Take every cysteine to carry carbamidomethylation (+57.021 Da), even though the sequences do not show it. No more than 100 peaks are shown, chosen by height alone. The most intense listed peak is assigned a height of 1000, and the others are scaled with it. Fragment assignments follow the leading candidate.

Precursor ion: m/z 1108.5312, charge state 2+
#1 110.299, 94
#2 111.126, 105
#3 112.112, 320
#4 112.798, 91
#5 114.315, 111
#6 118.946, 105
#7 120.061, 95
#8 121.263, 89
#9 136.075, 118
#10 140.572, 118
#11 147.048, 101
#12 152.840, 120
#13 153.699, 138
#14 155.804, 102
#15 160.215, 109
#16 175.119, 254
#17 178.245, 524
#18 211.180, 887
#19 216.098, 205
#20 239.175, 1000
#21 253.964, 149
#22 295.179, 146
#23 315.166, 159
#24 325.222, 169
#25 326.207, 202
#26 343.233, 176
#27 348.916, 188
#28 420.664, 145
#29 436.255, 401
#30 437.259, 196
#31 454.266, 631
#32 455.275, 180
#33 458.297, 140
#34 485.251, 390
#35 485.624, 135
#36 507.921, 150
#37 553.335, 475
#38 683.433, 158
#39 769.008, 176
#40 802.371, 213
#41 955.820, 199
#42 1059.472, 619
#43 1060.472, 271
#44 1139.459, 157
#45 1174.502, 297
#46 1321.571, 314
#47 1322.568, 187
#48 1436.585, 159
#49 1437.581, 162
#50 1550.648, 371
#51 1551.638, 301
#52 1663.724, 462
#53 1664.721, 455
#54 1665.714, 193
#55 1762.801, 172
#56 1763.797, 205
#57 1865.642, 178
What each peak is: 175.119 (y1); 485.251 (y3); 802.371 (y6); 1059.472 (y8); 1174.502 (y9); 1321.571 (y10); 1436.585 (y11); 1550.648 (y12); 1663.724 (y13); 1762.801 (y14); 239.175 (b2); 326.207 (b3); 454.266 (b4); 553.335 (b5); 436.255 (b4-H2O); 211.180 (a2); 216.098 (int(SQ)); 315.166 (int(SQV)); 136.075 (Y immonium); 437.259 (b4-H2O 13C); 1060.472 (y8 13C); 1322.568 (y10 13C); 1437.581 (y11 13C); 1551.638 (y12 13C); 1664.721 (y13 13C); 1665.714 (y13 13C2); 1763.797 (y14 13C)
Assignment: [Delta:H(2)C(2)]-VLSQVLNDFDQETTDFYR
Match confidence: 0.90
Theoretical neutral mass: 2215.0433 Da | Mass error: +2.0 ppm | Bonds covered: 12 of 17 | Observed mass: 2215.048 Da

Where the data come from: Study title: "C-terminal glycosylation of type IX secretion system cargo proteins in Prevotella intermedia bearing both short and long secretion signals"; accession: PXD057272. Taxon: Prevotella intermedia ATCC 25611 = DSM 20706. The sample: strain: ATCC 25611; medium: brain-heart infusion and tryptic soy broth with hemin, vitamin K and cysteine; time: 24 h growth. Peptides were produced with trypsin as the protease. The spectra were recorded on Orbitrap Fusion Lumos.